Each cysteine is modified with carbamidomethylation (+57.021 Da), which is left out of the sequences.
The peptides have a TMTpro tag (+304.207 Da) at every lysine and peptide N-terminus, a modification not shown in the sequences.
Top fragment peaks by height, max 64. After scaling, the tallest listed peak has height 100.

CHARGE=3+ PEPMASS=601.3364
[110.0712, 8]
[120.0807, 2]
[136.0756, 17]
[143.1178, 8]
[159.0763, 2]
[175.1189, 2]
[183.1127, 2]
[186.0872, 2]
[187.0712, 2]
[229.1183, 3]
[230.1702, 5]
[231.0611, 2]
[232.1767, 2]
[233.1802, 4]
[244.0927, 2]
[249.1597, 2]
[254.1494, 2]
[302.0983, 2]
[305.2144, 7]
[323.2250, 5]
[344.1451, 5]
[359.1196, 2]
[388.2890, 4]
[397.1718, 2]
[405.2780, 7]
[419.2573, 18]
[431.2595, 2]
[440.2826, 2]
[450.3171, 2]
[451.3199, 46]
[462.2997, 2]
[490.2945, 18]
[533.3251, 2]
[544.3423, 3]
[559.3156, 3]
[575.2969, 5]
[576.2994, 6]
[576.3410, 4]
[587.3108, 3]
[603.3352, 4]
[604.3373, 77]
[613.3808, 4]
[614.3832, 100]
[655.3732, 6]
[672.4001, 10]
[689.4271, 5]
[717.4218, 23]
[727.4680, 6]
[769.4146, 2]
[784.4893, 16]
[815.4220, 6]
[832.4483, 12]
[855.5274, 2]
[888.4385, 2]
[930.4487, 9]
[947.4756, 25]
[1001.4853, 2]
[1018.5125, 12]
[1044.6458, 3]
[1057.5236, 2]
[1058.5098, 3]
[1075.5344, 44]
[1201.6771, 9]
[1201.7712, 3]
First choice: NANIDDAGIYK
Confidence: secure, 99%
Modified residues: only the fixed ones
Chemical formula: C67[13C]14H130N16[15N]4O25
Theoretical neutral mass: 1800.9867 Da
Protein: Neural cell adhesion molecule 1 (Ncam1, P13596)
Position in protein: 85-95
Organism: Rattus norvegicus
Observed mass: 1800.987 Da
Fragment assignments: 614.3832 [y2], 604.3373 [b3], 451.3199 [y1], 1075.5344 [b8], 947.4756 [b6], 717.4218 [b4], 490.2945 [b2], 419.2573 [b1], 136.0756 [imm. Y], 784.4893 [y4], 832.4483 [b5], 1018.5125 [b7], 930.4487 [b6-NH3], 305.2144 [intact tag], 815.4220 [b5-NH3], 727.4680 [y3], 689.4271 [a4], 344.1451 [internal IDD], 576.3410 [a3], 587.3108 [b3-NH3], 1058.5098 [b8-NH3], 229.1183 [internal ID], 244.0927 [internal DAG], 1057.5236 [b8-H2O], 231.0611 [internal DD], 187.0712 [internal DA], 359.1196 [internal DDAG], 855.5274 [y5], 302.0983 [internal DDA], 462.2997 [a2], 1001.4853 [b7-NH3], 186.0872 [internal AN], 159.0763 [internal DA-CO]

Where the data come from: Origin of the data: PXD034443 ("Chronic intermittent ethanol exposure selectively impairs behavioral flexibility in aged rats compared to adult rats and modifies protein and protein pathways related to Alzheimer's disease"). The sample is from Rattus norvegicus. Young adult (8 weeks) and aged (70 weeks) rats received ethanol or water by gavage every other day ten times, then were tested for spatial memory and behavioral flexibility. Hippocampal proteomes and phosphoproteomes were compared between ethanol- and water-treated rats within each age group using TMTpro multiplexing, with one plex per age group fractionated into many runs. The sample: material: hippocampus; time: aged (70 weeks old at start); tmt mix: ethanol gavage and water gavage rats; fraction: 22. Proteins were subjected to digestion with trypsin. MS used: Q Exactive HF.